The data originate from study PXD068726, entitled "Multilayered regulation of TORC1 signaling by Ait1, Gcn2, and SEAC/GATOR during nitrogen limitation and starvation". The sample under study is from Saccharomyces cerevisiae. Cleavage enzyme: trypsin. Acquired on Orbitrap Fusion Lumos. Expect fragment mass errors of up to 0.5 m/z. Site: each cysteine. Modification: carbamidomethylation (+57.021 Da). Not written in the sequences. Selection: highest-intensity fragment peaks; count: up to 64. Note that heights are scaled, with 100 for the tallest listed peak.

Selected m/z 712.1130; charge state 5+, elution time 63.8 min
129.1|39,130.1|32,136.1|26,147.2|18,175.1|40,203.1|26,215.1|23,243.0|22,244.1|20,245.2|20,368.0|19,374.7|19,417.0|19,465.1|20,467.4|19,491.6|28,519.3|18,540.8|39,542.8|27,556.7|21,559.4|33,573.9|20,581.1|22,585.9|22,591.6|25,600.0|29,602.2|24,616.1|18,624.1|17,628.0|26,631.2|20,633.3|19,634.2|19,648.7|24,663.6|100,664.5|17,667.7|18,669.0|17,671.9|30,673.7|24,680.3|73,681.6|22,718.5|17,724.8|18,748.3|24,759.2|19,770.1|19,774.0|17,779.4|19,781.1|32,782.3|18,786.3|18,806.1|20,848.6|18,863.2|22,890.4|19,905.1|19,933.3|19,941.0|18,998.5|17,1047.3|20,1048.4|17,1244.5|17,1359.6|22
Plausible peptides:
1. DSVDGVVRDEDNDEDVHNNGDAAANANNDRESK: 0.90
Formula: C137H214N48O64
Calculated mass: 3555.4966 Da
Matched intensity: 18%
Organism: Saccharomyces cerevisiae
Order not fixed by the main ion series: D1-S2, V3-D4, G5-A24, A26-N27, N28-D29, R30-S32
Assigned peaks:
y(1) +K 147.2
y(4) +RES 519.3
y(6) +ND 748.3
y(6)++ 374.7
y(8) +AN 933.3
y(8)++ 467.4
y(9) +N 1047.3
b(2) +DS 203.1
b(4) +VD 417.0
y(1)-H2O 129.1
a(2) 175.1
y(9) iso1 1048.4